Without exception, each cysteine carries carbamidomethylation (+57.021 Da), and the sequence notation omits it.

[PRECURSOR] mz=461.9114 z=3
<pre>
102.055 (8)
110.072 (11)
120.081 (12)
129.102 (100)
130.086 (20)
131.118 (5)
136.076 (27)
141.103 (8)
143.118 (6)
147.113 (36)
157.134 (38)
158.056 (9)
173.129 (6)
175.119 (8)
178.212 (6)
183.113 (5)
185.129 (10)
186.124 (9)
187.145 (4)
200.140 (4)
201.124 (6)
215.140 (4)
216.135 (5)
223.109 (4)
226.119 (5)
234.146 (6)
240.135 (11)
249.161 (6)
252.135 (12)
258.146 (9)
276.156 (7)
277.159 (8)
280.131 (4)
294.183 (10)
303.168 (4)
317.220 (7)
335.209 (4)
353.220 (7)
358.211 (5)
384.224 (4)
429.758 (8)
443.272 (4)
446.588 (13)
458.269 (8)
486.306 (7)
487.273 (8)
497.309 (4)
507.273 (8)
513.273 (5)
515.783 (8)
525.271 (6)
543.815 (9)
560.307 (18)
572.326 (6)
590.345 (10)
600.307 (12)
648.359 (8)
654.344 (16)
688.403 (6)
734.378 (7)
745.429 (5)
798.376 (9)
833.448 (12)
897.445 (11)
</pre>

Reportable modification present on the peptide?
Yes. On the peptide: oxidation on M8.

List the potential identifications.
AISSKVEM[+15.9949]VEFK (0.99)

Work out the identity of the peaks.
m/z 129.102: y(1)-H2O
m/z 157.134: a(2)
m/z 147.113: y(1)
m/z 130.086: y(1)-NH3
m/z 600.307: y(10)^2
m/z 833.448: y(7)-CH4SO
m/z 120.081: Imm-F
m/z 897.445: y(7)
m/z 185.129: b(2)
m/z 294.183: y(2)
m/z 798.376: y(6)
m/z 102.055: Imm-E
m/z 277.159: y(2)-NH3
m/z 734.378: y(6)-CH4SO
m/z 358.211: b(7)^2
m/z 513.273: y(8)^2
m/z 303.168: int. SSK

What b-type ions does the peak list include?
b2 and b7.

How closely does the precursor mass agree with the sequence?
Against the calculated m/z of 461.9111, the error is +0.6 ppm.

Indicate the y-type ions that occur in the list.
y1, y2, y6, y7, y8 and y10.

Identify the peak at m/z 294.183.
Peak at m/z 294.183, assigned y(2): the last 2 residues (FK), charge 1+.